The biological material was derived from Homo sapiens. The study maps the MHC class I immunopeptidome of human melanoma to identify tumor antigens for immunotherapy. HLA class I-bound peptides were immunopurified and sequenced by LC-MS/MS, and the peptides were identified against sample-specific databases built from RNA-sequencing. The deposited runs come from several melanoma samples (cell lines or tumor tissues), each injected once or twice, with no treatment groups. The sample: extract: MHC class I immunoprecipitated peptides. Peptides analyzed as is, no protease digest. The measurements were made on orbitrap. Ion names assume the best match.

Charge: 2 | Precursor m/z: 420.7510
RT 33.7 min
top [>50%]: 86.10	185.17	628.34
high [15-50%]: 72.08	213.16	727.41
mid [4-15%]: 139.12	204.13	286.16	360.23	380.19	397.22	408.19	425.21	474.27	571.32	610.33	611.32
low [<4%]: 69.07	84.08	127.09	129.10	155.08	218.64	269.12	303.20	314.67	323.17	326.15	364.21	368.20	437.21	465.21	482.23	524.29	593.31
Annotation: {"204.13": "y2", "303.20": "y3", "360.23": "y4", "474.27": "y5", "571.32": "y6", "286.16": "y6²⁺", "628.34": "y7", "314.67": "y7²⁺", "727.41": "y8", "364.21": "y8²⁺", "213.16": "b2", "129.10": "y1-H2O", "611.32": "y7-NH3", "185.17": "a2", "127.09": "int. GP-CO", "155.08": "int. GP", "269.12": "int. GPN", "326.15": "int. GPNG", "368.20": "int. VGPN", "425.21": "int. PNGVG", "72.08": "imm. V", "86.10": "imm. L/I"}
First choice: IVGPNGVGK, 0.99
Elemental formula: C37H65N11O11
Explained intensity: 87%
Bond coverage: 7 of 8
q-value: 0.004
From protein: ATP-binding cassette sub-family F member 1 (ABCF1, Q8NE71)
Species: Homo sapiens
Neutral mass: 839.487 Da